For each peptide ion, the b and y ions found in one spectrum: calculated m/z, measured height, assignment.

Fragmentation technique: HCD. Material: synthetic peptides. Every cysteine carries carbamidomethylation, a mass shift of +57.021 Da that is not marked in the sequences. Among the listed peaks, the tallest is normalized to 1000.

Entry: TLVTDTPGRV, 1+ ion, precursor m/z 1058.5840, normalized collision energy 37
```
215.139;610 [b2]
274.187;60 [y2]
314.207;130 [b3]
331.209;30 [y3]
415.255;60 [b4]
428.262;380 [y4]
529.309;1000 [y5]
530.282;60 [b5]
631.330;50 [b6]
644.336;50 [y6]
745.384;20 [y7]
941.505;90 [b9]
```

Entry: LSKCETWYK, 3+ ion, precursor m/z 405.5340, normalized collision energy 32
```
147.113;500 [y1]
201.123;20 [b2]
310.176;520 [y2]
496.255;220 [y3]
507.739;160 [y7++]
551.255;290 [y8++]
597.303;240 [y4]
726.346;210 [y5]
886.376;1000 [y6]
```

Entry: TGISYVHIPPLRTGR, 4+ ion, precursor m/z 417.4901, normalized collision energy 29
```
159.076;140 [b2]
175.119;40 [y1]
272.160;20 [b3]
333.188;20 [y3]
349.545;260 [y9+++]
350.217;140 [y6++]
379.695;20 [b7++]
382.568;160 [y10+++]
398.743;1000 [y7++]
436.923;140 [y11+++]
455.285;430 [y8++]
465.933;730 [y12+++]
503.628;200 [y13+++]
522.635;490 [y14+++]
523.815;630 [y9++]
573.349;400 [y10++]
654.880;190 [y11++]
698.396;560 [y12++]
758.383;20 [b7]
796.479;230 [y7]
```

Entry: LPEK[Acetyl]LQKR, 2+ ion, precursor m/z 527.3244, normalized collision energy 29
```
175.119;50 [y1]
211.144;30 [b2]
303.214;20 [y2]
340.187;20 [b3]
357.735;20 [y5++]
422.256;50 [y6++]
431.272;30 [y3]
470.782;1000 [y7++]
510.292;30 [b4]
544.357;50 [y4]
623.376;10 [b5]
714.462;60 [y5]
843.505;110 [y6]
879.530;10 [b7]
940.557;60 [y7]
```

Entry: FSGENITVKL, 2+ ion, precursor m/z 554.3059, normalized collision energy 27
```
132.102;70 [y1]
235.108;420 [b2]
260.197;390 [y2]
292.129;30 [b3]
359.265;90 [y3]
421.172;80 [b4]
460.313;270 [y4]
535.215;30 [b5]
573.397;90 [y5]
648.299;80 [b6]
687.440;180 [y6]
749.346;40 [b7]
816.483;80 [y7]
848.415;80 [b8]
873.504;1000 [y8]
960.536;840 [y9]
```

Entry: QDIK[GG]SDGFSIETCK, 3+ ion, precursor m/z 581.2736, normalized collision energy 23
```
147.113;70 [y1]
244.093;90 [b2]
300.161;20 [b4++]
307.143;50 [y2]
325.663;130 [y5++]
357.177;50 [b3]
369.179;210 [y6++]
401.190;30 [b6++]
408.191;200 [y3]
429.701;20 [b7++]
442.713;110 [y7++]
471.223;70 [y8++]
503.235;130 [b8++]
528.737;80 [y9++]
537.234;800 [y4]
546.751;60 [b9++]
572.253;40 [y10++]
599.315;20 [b4]
603.293;40 [b10++]
650.318;510 [y5]
667.815;20 [b11++]
686.347;20 [b5]
693.322;140 [y11++]
718.339;20 [b12++]
737.350;1000 [y6]
749.864;130 [y12++]
798.354;10 [b13++]
801.374;20 [b6]
807.377;50 [y13++]
858.395;40 [b7]
884.418;70 [y7]
941.440;100 [y8]
1005.464;60 [b8]
1056.467;40 [y9]
1092.496;40 [b9]
1143.499;30 [y10]
```